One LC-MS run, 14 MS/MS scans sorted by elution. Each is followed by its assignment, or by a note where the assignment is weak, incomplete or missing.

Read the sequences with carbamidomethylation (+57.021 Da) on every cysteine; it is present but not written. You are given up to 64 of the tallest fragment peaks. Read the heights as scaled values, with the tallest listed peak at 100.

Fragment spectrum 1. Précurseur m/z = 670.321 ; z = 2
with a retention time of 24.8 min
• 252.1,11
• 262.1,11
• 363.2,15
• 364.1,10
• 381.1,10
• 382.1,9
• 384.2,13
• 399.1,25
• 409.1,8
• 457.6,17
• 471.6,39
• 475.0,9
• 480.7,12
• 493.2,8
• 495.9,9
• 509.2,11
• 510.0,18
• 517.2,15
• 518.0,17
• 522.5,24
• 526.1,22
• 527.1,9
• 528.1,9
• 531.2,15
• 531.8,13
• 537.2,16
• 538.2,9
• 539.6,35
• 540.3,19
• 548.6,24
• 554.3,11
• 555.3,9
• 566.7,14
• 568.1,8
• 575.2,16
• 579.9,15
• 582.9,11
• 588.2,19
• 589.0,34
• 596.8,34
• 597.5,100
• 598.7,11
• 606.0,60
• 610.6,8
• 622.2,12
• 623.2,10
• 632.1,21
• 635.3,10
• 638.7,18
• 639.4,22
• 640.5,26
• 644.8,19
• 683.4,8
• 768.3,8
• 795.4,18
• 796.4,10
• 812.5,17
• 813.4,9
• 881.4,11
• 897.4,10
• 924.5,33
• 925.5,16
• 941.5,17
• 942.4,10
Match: LRRQEEEHNE, very strong, 98%
Explained intensity: 24%; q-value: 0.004
Peak labels: 252.1 [b(2)-H2O], 262.1 [y(2)], 399.1 [y(3)], 471.6 [b(7)++], 554.3 [b(4)], 596.8 [b(9)++], 683.4 [b(5)], 795.4 [b(6)-NH3], 796.4 [b(6)-NH3 iso1], 812.5 [b(6)], 813.4 [b(6) iso1], 924.5 [b(7)-NH3], 925.5 [b(7)-NH3 iso1], 941.5 [b(7)], 942.4 [b(7) iso1]

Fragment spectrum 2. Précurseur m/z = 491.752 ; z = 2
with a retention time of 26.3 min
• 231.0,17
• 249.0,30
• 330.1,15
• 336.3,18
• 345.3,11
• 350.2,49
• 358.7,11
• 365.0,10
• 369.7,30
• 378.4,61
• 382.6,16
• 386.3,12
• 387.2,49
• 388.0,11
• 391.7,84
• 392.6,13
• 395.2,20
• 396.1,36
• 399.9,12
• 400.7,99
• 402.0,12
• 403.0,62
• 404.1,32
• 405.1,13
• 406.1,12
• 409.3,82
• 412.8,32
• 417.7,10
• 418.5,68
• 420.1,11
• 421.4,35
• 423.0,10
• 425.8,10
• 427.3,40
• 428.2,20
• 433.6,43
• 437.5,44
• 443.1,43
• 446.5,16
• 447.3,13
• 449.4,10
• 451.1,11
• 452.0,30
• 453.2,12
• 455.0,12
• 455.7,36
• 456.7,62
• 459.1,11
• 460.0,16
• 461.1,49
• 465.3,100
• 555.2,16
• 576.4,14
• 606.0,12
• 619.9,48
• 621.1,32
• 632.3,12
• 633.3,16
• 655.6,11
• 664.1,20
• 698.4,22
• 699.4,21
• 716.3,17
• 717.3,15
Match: QRKYGTTE, very strong, 98%
Explained intensity: 9%; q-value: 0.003
Peak labels: 249.0 [y(2)], 350.2 [y(3)], 395.2 [b(3)-H2O], 576.4 [b(4)], 633.3 [b(5)], 698.4 [y(6)], 716.3 [b(6)-H2O]

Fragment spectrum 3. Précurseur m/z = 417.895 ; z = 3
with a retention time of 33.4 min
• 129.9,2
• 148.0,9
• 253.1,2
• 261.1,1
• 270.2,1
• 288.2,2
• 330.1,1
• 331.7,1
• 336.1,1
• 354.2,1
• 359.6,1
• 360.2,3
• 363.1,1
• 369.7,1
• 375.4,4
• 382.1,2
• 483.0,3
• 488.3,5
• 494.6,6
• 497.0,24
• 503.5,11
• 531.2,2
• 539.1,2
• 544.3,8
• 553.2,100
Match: no peptide assigned

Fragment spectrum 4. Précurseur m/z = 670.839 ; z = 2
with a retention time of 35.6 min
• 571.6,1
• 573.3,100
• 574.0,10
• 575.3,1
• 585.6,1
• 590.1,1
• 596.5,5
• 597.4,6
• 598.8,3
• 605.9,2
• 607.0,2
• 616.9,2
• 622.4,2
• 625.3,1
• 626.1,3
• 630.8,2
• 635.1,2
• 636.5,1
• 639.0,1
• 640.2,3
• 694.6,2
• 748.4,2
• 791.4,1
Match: not identified

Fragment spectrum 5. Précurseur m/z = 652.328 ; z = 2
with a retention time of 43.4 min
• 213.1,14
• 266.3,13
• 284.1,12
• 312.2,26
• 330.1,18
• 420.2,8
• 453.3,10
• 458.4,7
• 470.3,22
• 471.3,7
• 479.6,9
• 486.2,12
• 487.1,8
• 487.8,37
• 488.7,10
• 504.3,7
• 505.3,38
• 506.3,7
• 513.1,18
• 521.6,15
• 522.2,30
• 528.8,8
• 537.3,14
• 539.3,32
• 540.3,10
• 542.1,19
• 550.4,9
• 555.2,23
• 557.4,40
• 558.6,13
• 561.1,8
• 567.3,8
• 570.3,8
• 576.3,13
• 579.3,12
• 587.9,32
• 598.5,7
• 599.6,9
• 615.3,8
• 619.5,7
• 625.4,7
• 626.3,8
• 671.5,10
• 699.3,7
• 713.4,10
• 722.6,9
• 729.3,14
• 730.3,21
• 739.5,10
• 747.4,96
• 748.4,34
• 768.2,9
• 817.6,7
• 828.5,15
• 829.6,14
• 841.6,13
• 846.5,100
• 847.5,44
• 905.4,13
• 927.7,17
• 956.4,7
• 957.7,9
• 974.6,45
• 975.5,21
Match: unknown

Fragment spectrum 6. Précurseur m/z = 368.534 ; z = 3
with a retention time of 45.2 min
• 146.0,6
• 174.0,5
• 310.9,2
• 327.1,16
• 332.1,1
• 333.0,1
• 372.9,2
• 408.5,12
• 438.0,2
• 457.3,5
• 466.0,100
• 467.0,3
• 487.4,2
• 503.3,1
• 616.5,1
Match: [Acetyl]-MDAKIKRAE, very strong, 98%
Explained intensity: 79%; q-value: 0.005
Peak labels: 146.0 [a(1)], 174.0 [b(1)], 408.5 [y(7)++], 466.0 [y(8)++], 503.3 [y(4)], 616.5 [y(5)]

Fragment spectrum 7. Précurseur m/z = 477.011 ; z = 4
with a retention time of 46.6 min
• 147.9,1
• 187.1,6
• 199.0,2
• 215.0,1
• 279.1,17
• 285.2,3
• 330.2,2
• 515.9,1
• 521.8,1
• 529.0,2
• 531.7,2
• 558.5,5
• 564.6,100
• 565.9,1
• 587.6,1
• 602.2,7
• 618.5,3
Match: TIVRVTGGMKVKTDRDE, strong, 90%
Explained intensity: 77%; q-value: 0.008
Peak labels: 187.1 [a(2)], 285.2 [b(5)++], 564.6 [y(15)+++], 602.2 [y(16)+++], 618.5 [y(11)++]

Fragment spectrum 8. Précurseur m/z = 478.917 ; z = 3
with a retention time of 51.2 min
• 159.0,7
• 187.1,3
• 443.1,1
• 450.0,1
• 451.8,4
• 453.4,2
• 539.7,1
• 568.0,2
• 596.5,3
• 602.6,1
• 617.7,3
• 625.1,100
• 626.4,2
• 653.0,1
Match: SVGGGFIGQEKARE, strong, 90%
Explained intensity: 86%; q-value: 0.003
Peak labels: 159.0 [a(2)], 187.1 [b(2)], 596.5 [y(11)++], 625.1 [y(12)++]

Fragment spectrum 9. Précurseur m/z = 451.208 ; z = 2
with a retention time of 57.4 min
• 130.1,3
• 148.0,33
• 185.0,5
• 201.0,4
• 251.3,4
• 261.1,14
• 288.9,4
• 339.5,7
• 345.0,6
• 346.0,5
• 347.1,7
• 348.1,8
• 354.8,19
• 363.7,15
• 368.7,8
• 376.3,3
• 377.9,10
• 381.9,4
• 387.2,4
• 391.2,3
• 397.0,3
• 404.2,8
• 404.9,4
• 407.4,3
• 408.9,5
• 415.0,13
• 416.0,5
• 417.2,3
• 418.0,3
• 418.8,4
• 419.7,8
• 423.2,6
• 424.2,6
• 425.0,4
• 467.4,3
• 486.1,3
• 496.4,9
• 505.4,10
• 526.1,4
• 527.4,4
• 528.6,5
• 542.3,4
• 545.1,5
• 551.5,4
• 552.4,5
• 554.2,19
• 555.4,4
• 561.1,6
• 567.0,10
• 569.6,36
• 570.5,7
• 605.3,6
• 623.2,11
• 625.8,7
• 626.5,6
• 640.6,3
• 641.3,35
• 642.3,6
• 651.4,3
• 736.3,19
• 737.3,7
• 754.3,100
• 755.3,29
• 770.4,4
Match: IHDGMSLE, strong, 90%
Explained intensity: 49%; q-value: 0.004
Peak labels: 130.1 [y(1)-H2O], 148.0 [y(1)], 251.3 [b(2)], 261.1 [y(2)], 377.9 [b(7)++], 423.2 [b(4)], 554.2 [b(5)], 555.4 [b(5) iso1], 623.2 [b(6)-H2O], 641.3 [b(6)], 642.3 [b(6) iso1], 736.3 [b(7)-H2O], 737.3 [b(7)-H2O iso1], 754.3 [b(7)], 755.3 [b(7) iso1]

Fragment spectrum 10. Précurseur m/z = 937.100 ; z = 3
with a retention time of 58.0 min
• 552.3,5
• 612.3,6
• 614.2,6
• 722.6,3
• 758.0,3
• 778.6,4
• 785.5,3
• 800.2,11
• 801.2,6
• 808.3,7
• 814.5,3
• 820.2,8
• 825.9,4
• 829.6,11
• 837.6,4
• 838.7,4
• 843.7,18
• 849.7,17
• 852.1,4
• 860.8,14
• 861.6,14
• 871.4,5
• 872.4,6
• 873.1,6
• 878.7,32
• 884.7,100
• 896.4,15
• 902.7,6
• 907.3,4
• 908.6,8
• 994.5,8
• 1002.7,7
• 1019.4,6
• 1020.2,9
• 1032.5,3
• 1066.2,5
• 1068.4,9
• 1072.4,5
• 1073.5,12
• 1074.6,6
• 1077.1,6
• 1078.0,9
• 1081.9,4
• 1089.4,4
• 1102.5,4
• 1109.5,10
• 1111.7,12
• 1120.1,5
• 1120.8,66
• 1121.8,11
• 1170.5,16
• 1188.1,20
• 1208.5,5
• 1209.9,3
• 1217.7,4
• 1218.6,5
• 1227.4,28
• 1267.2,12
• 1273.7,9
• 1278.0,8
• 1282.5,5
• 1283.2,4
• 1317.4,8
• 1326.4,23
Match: unassigned

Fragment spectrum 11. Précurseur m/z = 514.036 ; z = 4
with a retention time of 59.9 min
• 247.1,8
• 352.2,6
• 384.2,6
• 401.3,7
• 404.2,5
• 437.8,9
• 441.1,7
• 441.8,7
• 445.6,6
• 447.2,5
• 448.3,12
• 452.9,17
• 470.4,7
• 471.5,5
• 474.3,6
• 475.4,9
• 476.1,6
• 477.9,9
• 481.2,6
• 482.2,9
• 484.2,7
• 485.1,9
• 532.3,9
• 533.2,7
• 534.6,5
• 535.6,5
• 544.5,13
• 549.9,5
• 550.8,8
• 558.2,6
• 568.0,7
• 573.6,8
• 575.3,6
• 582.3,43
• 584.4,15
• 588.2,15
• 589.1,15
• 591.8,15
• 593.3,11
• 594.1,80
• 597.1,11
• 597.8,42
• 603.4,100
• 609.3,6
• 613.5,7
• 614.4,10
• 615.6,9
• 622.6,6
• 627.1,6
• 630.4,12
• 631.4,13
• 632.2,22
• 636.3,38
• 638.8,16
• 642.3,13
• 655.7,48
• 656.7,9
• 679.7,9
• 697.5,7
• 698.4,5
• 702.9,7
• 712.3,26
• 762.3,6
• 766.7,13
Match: CDGAKVISQRKILTVHVE, strong, 95%
Explained intensity: 20%; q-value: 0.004
Peak labels: 247.1 [y(2)], 384.2 [y(3)], 404.2 [b(4)], 532.3 [b(5)], 584.4 [y(5)], 631.4 [b(6)], 636.3 [b(17)+++], 655.7 [y(11)++], 697.5 [y(6)], 712.3 [y(12)++]

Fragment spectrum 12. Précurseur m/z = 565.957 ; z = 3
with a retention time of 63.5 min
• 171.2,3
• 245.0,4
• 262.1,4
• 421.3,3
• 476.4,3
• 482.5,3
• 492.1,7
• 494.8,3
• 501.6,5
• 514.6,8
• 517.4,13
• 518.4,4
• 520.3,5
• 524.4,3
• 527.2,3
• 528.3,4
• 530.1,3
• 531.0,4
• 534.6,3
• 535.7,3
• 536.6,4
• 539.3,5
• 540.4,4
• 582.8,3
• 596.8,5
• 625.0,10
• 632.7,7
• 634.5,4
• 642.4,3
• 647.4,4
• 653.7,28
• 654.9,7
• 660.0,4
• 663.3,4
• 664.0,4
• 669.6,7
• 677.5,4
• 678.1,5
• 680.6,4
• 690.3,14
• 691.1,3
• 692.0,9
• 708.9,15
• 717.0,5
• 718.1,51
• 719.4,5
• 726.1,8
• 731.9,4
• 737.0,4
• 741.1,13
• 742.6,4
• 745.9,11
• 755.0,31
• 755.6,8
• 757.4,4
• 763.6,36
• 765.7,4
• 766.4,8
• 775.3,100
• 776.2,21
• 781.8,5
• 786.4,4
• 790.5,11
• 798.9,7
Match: VAAEKLNSEHLLENE, very strong, 98%
Explained intensity: 43%; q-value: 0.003
Peak labels: 171.2 [b(2)], 262.1 [y(2)], 517.4 [b(14)+++], 653.7 [b(12)++], 708.9 [b(13)-H2O++], 718.1 [b(13)++], 763.6 [y(13)++], 775.3 [b(14)++]

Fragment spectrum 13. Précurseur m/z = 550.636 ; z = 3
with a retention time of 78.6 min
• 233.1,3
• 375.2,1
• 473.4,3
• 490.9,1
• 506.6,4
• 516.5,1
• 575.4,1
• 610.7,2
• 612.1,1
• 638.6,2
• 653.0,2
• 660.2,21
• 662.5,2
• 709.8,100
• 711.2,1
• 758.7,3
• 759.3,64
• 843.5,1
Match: unknown

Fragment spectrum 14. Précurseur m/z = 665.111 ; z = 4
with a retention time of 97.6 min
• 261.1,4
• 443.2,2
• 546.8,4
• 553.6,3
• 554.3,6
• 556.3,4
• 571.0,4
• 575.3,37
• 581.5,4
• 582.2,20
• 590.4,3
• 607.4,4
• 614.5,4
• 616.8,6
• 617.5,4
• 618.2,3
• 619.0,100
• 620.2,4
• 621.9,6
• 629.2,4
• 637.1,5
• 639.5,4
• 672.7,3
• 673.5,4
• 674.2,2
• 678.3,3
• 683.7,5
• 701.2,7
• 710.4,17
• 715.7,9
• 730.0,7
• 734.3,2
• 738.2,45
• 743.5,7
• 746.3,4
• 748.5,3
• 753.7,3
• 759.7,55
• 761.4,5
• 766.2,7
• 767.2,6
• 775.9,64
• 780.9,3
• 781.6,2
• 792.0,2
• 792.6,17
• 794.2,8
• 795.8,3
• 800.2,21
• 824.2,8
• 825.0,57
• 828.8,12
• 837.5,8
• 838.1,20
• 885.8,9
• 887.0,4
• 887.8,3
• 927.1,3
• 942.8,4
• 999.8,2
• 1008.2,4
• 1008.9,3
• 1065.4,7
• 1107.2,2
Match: DAPVMIDHAIRQAILQHKPVYIE, strong, 90%
Explained intensity: 5%; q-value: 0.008
Peak labels: 261.1 [y(2)], 715.7 [y(18)+++], 748.5 [y(6)], 800.2 [b(21)+++]

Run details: Sampled organism(s): Schizosaccharomyces pombe OY26. Conditions of this sample: strain: oy26; material: whole cell lysate; extract: in-gel digest with GluC. Cleaved with Glu-C. Recorded with CID fragmentation (instrument: LTQ Orbitrap Elite). Fragment masses are of low resolution, good to about 0.5 m/z.